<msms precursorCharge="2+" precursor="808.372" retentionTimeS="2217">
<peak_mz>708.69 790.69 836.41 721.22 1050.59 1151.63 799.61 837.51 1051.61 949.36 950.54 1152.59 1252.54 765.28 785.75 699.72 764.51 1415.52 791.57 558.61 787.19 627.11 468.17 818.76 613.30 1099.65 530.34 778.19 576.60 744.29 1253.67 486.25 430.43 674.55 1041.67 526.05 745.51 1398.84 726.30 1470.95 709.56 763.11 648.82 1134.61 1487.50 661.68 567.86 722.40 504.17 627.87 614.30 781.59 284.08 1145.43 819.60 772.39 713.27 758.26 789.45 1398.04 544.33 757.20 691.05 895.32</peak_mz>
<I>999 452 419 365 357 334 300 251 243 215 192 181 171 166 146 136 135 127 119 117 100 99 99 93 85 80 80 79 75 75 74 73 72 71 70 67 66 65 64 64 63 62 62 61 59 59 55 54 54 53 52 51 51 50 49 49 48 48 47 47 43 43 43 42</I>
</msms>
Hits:
1. TVYTTTLDYNC[Carbamidomethyl]HK (confidence 99%)
Elemental formula: C70H106N18O24S | Calculated mass: 1614.7348 Da | Explained intensity: 54% | Backbone bonds with an ion: 8 of 12 | Stretches of unproven order: T1-V2, Y9-C11, H12-K13
Fragment assignments: y11++ at 708.69, y6 at 836.41, y5 at 721.22, y8 at 1050.59, y9 at 1151.63, precursor-H2O++ at 799.61, y6 iso1 at 837.51, y8 iso1 at 1051.61, y7 at 949.36, y9 iso1 at 1152.59, y10 at 1252.54, y11 at 1415.52, y10++ at 627.11, y10 iso1 at 1253.67, y8++ at 526.05, y9-NH3 at 1134.61, y5 iso1 at 722.40, y2 at 284.08, b8 at 895.32

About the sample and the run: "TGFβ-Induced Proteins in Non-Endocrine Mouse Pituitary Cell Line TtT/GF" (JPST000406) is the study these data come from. The sample analysed here came from Mus musculus. TtT/GF cells SILAC-labelled (light Arg/Lys vs 13C6 Arg/Lys); vehicle (light) mixed with TGFβ or SB431542 (heavy) samples; proteins fractionated into about 24 fractions; LC-MS/MS on LTQ Orbitrap. Proteins were subjected to digestion with trypsin. Instrument | LTQ Orbitrap. MS2 resolution: low (0.5 m/z tolerance).